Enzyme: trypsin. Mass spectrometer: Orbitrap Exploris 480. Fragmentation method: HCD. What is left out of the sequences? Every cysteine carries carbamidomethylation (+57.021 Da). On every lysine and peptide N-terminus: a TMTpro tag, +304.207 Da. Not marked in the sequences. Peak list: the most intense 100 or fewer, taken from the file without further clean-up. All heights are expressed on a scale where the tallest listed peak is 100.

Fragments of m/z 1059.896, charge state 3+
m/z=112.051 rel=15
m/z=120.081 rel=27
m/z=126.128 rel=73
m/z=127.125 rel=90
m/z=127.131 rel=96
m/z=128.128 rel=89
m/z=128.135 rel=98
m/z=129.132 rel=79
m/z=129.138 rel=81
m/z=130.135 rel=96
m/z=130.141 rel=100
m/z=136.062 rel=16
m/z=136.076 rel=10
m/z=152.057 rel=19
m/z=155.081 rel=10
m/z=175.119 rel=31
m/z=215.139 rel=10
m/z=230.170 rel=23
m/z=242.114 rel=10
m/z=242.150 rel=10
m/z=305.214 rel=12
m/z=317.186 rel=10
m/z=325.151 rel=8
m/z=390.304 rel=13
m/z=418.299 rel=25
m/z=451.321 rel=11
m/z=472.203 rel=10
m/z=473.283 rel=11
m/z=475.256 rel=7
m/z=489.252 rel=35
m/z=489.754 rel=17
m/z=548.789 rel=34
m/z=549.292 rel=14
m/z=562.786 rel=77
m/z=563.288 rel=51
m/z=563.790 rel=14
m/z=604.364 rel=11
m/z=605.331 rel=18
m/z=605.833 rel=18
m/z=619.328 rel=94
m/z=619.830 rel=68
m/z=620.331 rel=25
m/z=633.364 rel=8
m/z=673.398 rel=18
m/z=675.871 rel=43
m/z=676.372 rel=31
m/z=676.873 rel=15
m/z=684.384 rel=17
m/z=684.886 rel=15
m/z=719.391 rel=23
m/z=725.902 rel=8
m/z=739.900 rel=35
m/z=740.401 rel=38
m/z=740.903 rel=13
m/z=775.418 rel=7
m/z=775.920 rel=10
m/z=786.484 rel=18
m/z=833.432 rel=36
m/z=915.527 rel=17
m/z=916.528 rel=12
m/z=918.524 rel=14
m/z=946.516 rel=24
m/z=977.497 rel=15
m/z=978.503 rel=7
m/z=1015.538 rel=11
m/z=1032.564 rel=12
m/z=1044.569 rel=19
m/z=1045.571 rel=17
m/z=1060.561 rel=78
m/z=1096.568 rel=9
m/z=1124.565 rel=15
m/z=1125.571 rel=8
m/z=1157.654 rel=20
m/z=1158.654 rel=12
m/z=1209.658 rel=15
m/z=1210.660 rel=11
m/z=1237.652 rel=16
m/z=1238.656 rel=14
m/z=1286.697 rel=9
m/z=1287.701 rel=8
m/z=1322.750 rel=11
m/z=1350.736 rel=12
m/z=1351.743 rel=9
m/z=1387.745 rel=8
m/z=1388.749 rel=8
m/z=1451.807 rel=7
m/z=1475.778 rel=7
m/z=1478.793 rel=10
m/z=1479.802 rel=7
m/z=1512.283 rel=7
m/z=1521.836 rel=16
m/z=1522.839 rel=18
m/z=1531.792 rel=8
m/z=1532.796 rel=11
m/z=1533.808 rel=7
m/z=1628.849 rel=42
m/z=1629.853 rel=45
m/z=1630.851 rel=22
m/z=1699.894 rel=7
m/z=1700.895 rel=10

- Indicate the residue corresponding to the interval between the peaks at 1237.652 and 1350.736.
  Observed difference: 113.084. Matching residue: leucine or isoleucine (L/I). Residue mass: 113.084.

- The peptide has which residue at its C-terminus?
  The residue is arginine (R).

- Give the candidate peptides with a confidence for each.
  RGDESQFLLQAPGSTELEELTVQVAR
Confidence in the match: almost certain, 99%

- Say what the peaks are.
  reporter	130.141
reporter	128.135
reporter	127.131
reporter	130.135
b(8)^2	619.328
reporter	127.125
reporter	128.128
reporter	129.138
reporter	129.132
b(7)^2	562.786
reporter	126.128
b(8)^2 M+1	619.830
b(7)^2 M+1	563.288
y(15) M+1	1629.853
b(9)^2	675.871
y(15)	1628.849
b(10)^2 M+1	740.401
b(10)^2	739.900
b(6)^2	489.252
b(9)^2 M+1	676.372
y(1)	175.119
immonium F	120.081
b(8)^2 M+2	620.331
y(15) M+2	1630.851
y(10)	1157.654
y(9)	1044.569
y(7)	786.484
y(6)	673.398
b(6)^2 M+1	489.754
y(8)	915.527
y(9) M+1	1045.571
b(8)	1237.652
b(9)^2 M+2	676.873
b(7)	1124.565
a(8)	1209.658
b(6)	977.497
b(7)^2 M+2	563.790
b(8) M+1	1238.656
b(10)^2 M+2	740.903
y(10) M+1	1158.654
y(8) M+1	916.528
b(9)	1350.736
intact tag	305.214
y(4)	473.283
b(11)-NH3	1532.796
a(8) M+1	1210.660
int(PG)	155.081
int(LQ)	242.150
b(3)^2	317.186
int(PGS)	242.114
y(16) M+1	1700.895
b(11)^2 M+1	775.920
int(LT)	215.139
b(10)	1478.793
int(PGSTE)	472.203
b(9) M+1	1351.743
y(11)	1286.697
a(7)	1096.568
b(3)	633.364
b(7) M+1	1125.571
y(11) M+1	1287.701
y(12) M+1	1388.749
y(12)	1387.745
y(14)	1531.792
y(16)	1699.894
b(10) M+1	1479.802
b(11)-NH3 M+1	1533.808
b(6) M+1	978.503
b(11)^2	775.418

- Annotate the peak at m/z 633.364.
  m/z 633.364 represents b(3), namely the first 3 residues (RGD), charge 1+.

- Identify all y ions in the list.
  y1, y4, y6, y7, y8, y9, y10, y11, y12, y14, y15 and y16.

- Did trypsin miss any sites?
  1, located after R1.